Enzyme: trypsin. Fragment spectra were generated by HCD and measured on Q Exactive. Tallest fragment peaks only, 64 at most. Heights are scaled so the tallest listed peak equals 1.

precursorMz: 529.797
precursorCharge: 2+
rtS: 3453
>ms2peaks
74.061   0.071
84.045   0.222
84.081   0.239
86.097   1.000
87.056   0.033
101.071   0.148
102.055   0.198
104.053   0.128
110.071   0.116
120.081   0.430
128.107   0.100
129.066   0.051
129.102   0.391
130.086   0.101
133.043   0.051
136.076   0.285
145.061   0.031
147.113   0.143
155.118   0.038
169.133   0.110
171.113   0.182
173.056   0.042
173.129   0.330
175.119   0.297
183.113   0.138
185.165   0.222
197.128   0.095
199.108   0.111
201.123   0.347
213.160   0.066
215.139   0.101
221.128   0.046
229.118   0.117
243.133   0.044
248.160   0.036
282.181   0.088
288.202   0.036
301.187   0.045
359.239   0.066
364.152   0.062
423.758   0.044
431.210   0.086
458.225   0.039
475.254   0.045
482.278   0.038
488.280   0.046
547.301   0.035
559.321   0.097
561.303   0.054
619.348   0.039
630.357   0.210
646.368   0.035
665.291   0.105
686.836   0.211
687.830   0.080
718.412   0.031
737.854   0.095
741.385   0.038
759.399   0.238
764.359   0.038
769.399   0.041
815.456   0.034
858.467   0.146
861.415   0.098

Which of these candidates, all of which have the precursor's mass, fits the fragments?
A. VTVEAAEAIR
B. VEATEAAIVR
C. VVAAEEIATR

A
The matched b and y ions number 9 for A, 2 for B and 1 for C.

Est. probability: 0.99
Annotated peaks: 74.061 (imm. T), 84.045 (imm. E-H2O), 86.097 (imm. L/I), 102.055 (imm. E), 173.129 (a2), 175.119 (y1), 183.113 (b2-H2O), 201.123 (b2), 282.181 (b3-H2O), 288.202 (y2), 359.239 (y3), 488.280 (y4), 559.321 (y5), 630.357 (y6), 741.385 (y7-H2O), 759.399 (y7), 858.467 (y8)